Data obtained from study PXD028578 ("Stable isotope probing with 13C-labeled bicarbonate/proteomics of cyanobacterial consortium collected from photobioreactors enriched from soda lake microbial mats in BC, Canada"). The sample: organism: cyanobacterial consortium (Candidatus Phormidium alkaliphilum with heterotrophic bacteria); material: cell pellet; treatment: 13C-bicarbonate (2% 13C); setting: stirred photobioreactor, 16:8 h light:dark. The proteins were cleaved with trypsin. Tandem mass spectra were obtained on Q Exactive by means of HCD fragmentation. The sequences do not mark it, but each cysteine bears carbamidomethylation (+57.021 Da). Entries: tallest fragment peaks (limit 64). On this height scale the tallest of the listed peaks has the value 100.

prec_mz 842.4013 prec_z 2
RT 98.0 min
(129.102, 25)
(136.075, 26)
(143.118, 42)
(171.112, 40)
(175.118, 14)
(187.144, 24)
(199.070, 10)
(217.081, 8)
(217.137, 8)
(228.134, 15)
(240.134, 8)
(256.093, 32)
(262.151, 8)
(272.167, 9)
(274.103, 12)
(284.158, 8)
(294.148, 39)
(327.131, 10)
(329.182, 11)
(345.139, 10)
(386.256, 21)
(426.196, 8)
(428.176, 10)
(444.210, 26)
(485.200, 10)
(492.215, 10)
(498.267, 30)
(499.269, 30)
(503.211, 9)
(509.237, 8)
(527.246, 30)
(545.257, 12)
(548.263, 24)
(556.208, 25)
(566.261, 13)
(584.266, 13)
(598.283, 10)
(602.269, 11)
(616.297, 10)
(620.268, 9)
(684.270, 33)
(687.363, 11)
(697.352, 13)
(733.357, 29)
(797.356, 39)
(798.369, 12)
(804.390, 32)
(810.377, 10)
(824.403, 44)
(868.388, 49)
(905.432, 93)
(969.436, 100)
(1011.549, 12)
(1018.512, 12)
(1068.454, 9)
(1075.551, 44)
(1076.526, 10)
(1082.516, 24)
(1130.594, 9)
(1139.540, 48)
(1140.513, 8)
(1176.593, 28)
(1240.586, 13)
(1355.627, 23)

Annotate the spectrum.
969.436 y8 | 905.432 y8-CH4SO | 868.388 y7 | 1139.540 y10 | 143.118 a2 | 171.112 b2 | 294.148 y2 | 797.356 y6 | 684.270 y5 | 804.390 y7-CH4SO | 256.093 internal-GTD-H2O | 527.246 b6-H2O | 733.357 y6-CH4SO | 1176.593 y11-CH4SO | 444.210 b5 | 129.102 y1-H2O | 556.208 y4 | 1082.516 y9 | 1355.627 y12 | 228.134 b3 | 1240.586 y11 | 697.352 b8-H2O | 584.266 b7-H2O | 274.103 internal-GTD | 545.257 b6 | 602.269 b7 | 329.182 b4 | 492.215 y4-CH4SO | 345.139 internal-AGTD | 199.070 internal-TD-H2O | 620.268 y5-CH4SO | 217.081 internal-TD | 426.196 b5-H2O

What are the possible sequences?
VAGTDTGITALQM[Oxidation]DM[Oxidation]K
Estimated probability: 99%